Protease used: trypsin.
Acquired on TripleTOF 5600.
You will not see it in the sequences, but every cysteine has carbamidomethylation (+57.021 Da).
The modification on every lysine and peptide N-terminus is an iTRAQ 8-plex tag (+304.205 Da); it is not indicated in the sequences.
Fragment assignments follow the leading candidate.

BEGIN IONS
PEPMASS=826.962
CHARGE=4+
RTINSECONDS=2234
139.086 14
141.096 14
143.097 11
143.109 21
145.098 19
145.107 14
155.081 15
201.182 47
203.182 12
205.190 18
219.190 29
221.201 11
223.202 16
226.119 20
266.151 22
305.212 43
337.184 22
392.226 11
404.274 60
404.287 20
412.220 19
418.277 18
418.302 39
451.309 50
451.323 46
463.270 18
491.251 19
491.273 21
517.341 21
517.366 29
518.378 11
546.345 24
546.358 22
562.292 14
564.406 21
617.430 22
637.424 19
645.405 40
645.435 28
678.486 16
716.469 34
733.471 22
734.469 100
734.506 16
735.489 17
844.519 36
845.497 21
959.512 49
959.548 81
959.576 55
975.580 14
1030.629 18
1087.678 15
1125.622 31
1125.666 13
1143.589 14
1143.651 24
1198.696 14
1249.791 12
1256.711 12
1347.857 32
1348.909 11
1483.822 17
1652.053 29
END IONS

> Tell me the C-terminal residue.
Lysine (K).

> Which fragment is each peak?
266.15 = PPA internal, 305.21 = cleaved tag, 412.22 = PSIN internal, 418.30 = b_1, 451.32 = y_1, 546.36 = b_2, 617.43 = a_3, 637.42 = y_3, 645.44 = b_3, 716.47 = b_4, 734.47 = y_4, 844.52 = b_5, 845.50 = y_5-NH3, 959.55 = b_6, 959.58 = y_6, 1030.63 = y_7, 1125.62 = b_8-H2O, 1143.65 = b_8, 1198.70 = y_9, 1256.71 = b_9, 1483.82 = b_11

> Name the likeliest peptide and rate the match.
IQVAQDPSINLVEGSPGPPAAPQPSVK
Confidence: almost certain, 99%
Lower-ranked matches: none in contention

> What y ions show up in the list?
y1, y3, y4, y6, y7 and y9.

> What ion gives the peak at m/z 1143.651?
The m/z 1143.651 peak is b_8, meaning the first 8 residues (IQVAQDPS), charge 1+.

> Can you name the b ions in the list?
b1, b2, b3, b4, b5, b6, b8, b9 and b11.

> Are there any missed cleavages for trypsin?
Missed sites: 0.